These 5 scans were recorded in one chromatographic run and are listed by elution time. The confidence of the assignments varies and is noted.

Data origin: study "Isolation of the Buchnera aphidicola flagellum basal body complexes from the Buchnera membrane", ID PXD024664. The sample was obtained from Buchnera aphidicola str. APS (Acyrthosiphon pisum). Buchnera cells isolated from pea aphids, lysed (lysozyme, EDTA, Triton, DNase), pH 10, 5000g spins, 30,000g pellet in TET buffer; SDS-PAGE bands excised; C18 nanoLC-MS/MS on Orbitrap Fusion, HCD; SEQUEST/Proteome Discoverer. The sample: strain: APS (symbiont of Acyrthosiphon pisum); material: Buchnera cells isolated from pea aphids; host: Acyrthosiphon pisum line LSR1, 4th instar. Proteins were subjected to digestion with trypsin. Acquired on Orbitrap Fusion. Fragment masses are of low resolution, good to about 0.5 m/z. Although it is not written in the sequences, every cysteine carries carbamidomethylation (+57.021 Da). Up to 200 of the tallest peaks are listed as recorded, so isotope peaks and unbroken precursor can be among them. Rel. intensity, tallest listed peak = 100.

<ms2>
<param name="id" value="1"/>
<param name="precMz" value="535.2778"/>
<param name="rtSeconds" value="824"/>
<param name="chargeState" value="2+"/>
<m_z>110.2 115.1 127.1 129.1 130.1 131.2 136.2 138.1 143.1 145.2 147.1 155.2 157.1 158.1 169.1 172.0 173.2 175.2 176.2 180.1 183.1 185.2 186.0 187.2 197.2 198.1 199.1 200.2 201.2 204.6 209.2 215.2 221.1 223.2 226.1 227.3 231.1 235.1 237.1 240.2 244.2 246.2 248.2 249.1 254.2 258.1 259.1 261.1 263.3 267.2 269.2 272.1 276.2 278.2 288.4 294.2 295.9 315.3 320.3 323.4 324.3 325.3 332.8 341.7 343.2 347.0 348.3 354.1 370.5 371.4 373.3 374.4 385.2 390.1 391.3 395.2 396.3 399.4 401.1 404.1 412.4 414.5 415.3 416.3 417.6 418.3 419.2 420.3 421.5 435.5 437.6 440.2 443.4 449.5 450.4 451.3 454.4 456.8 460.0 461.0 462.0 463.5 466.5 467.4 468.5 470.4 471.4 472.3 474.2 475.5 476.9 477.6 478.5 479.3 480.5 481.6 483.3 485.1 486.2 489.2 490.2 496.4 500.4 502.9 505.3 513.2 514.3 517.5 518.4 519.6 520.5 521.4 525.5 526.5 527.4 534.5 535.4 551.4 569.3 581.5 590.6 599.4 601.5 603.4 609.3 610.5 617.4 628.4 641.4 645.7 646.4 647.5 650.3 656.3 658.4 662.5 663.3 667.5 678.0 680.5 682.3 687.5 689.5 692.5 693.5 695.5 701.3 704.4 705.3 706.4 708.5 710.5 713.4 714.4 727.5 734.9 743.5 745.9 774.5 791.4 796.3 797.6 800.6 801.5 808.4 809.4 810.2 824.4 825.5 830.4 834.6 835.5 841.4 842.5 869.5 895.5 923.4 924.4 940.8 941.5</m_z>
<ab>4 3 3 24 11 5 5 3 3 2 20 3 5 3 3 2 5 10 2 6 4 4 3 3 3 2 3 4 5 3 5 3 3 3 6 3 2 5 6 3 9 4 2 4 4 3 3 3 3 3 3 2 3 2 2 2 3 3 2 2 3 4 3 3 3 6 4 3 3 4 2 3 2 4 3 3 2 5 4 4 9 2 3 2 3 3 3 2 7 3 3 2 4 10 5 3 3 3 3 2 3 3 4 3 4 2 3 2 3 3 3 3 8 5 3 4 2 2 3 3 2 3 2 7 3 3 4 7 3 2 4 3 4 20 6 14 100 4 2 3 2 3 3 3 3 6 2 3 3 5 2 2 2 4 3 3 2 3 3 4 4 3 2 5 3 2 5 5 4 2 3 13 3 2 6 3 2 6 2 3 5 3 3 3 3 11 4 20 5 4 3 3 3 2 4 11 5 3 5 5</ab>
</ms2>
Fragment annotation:
147.1: y1 +K
246.2: y2 +V
391.3: b3 +RFS
478.5: b4 +S
609.3: b5 +M
710.5: b6 +T
824.4: b7 +N
373.3: b3-H2O
276.2: a2
129.1: a1 or y1-H2O
895.5: y8-H2O or a8
526.5: precursor-H2O++
825.5: b7 iso1
Candidate: RFSSMTNVK
Certainty: speculative

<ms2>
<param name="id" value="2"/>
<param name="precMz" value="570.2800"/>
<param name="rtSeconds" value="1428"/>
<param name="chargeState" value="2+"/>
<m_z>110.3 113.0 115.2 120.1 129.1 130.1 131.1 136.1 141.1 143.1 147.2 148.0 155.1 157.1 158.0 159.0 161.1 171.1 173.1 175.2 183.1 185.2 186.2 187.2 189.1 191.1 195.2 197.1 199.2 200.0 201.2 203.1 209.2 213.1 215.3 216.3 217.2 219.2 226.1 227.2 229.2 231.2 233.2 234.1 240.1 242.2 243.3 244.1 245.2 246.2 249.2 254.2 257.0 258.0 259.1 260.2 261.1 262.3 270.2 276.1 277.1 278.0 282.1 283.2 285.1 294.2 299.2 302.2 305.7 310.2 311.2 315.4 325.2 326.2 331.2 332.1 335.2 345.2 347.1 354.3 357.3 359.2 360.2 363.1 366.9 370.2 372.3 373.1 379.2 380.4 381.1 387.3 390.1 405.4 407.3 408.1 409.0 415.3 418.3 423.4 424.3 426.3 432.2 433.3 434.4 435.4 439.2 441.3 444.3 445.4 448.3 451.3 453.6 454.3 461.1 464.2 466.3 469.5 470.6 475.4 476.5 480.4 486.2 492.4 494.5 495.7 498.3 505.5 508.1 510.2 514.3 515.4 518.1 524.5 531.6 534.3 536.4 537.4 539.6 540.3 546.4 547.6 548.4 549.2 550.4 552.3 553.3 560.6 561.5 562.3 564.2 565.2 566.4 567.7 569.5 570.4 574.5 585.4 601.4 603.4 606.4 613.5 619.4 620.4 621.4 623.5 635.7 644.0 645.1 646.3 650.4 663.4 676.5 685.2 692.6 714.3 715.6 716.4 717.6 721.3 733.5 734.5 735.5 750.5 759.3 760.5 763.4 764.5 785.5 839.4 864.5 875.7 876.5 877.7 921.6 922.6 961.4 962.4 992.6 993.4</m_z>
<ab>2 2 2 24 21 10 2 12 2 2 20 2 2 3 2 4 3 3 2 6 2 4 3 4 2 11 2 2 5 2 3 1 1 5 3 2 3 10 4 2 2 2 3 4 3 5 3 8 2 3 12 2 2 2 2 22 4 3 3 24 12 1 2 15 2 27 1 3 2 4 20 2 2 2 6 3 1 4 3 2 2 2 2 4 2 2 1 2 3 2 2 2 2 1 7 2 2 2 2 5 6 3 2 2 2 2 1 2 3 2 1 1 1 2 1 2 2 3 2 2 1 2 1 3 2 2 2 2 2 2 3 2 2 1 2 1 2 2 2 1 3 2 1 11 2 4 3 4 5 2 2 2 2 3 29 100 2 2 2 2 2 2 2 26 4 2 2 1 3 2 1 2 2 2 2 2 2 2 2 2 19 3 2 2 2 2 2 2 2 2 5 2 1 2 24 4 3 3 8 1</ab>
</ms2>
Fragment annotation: none
Candidate: unknown

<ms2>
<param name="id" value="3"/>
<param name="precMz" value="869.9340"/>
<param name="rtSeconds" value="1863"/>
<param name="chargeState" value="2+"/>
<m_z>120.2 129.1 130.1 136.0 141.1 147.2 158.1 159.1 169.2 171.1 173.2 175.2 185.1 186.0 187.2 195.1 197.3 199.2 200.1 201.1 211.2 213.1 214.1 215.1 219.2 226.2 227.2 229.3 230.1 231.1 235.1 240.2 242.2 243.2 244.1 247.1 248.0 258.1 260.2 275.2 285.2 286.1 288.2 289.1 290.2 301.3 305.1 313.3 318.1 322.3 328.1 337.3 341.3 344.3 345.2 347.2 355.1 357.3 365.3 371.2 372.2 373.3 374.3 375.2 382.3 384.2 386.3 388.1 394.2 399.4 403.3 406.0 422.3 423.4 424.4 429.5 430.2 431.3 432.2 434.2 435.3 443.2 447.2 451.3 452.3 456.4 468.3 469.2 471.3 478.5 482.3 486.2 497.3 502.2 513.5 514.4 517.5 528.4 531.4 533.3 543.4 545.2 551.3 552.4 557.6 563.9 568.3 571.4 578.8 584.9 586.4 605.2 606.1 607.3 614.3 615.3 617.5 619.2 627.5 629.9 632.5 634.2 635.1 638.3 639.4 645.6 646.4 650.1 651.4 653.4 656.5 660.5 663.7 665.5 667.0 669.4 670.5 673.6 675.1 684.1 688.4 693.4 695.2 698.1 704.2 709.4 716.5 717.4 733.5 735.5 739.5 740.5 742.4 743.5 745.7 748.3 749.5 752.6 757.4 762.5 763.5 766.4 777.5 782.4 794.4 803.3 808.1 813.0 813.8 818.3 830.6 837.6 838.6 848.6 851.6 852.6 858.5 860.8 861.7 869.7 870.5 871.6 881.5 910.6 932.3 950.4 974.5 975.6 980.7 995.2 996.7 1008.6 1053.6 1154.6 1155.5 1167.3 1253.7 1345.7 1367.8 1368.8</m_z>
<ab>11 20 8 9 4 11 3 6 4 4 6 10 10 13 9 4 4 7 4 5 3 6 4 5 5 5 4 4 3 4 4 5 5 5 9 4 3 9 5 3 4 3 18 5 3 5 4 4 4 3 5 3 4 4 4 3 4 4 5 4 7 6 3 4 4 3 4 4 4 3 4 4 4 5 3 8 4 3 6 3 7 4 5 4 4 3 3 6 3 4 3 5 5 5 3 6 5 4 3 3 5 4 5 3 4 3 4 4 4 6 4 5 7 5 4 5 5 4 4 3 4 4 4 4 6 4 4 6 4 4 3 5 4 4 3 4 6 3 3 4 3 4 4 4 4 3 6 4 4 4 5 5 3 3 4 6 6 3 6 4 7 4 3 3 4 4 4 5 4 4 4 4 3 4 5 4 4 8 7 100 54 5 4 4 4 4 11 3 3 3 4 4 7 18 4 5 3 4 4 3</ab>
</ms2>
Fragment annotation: none
Candidate: unidentified

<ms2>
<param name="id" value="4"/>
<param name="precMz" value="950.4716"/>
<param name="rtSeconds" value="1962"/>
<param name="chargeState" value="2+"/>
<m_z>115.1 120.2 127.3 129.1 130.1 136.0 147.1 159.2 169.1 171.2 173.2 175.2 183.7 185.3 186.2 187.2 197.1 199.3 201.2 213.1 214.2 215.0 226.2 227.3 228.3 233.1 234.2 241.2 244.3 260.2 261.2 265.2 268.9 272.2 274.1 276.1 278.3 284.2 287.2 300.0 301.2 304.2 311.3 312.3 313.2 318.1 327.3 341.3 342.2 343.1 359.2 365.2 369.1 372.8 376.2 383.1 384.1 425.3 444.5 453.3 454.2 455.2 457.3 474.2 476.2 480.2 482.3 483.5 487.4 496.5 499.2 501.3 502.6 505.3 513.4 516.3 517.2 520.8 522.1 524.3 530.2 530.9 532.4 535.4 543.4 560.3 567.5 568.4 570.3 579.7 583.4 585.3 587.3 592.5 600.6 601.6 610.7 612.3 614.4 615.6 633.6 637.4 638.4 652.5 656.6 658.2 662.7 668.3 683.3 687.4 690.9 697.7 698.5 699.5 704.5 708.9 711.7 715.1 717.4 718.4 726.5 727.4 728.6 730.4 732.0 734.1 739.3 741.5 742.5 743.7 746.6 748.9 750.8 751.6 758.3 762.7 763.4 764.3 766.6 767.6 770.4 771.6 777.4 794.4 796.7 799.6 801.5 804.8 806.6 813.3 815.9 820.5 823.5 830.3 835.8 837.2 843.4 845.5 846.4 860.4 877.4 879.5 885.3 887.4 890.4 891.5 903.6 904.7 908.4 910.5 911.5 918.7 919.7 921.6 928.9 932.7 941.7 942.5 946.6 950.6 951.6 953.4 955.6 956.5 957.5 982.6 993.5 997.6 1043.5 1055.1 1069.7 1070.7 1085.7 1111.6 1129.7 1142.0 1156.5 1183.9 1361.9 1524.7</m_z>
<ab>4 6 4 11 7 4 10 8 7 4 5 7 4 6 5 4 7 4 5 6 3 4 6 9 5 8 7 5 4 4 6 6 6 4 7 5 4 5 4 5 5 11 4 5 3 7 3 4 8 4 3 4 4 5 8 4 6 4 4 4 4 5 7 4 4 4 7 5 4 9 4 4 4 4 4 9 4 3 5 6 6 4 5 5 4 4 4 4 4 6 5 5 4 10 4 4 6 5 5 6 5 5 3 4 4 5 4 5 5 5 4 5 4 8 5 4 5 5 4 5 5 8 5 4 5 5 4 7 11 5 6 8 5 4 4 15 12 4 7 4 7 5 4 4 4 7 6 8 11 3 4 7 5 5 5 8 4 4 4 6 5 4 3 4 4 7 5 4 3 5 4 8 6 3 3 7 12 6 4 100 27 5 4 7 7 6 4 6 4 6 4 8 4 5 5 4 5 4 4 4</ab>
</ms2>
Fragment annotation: none
Candidate: none found

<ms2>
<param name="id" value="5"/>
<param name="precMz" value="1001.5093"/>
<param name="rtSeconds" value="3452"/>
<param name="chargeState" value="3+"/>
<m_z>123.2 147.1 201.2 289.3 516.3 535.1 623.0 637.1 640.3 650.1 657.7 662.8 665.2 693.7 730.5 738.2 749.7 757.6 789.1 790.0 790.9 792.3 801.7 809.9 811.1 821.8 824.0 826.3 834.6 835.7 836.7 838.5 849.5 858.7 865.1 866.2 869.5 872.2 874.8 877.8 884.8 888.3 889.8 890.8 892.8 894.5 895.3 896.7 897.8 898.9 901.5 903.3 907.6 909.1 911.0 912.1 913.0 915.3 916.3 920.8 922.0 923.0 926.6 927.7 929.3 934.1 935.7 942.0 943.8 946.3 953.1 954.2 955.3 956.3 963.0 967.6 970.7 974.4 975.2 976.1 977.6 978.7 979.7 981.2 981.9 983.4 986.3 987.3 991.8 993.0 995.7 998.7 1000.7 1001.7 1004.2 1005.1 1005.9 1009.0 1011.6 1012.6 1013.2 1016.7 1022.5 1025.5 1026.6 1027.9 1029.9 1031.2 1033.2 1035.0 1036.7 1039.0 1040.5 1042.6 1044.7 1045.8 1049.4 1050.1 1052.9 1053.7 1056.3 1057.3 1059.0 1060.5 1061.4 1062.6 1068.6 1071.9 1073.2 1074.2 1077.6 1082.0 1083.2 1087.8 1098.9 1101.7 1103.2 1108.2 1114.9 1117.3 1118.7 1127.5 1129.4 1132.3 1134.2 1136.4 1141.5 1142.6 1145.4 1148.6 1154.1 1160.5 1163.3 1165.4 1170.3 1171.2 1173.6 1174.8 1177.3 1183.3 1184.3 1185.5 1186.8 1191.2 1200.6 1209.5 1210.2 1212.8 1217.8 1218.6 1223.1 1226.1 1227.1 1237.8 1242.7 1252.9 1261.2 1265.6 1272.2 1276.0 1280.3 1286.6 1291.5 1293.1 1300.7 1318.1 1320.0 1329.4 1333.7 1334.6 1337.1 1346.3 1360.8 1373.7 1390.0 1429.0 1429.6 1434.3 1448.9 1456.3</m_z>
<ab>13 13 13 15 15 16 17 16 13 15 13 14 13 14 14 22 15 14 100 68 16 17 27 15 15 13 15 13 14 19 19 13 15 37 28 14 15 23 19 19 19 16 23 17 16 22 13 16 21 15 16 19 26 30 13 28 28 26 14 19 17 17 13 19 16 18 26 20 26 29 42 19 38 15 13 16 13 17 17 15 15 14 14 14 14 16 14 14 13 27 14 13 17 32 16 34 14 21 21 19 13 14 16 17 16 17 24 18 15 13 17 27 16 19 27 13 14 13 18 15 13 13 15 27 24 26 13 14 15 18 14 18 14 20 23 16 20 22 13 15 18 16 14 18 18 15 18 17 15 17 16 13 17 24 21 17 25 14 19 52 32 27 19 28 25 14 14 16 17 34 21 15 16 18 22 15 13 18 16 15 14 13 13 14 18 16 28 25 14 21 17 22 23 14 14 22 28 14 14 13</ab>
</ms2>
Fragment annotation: none
Candidate: unassigned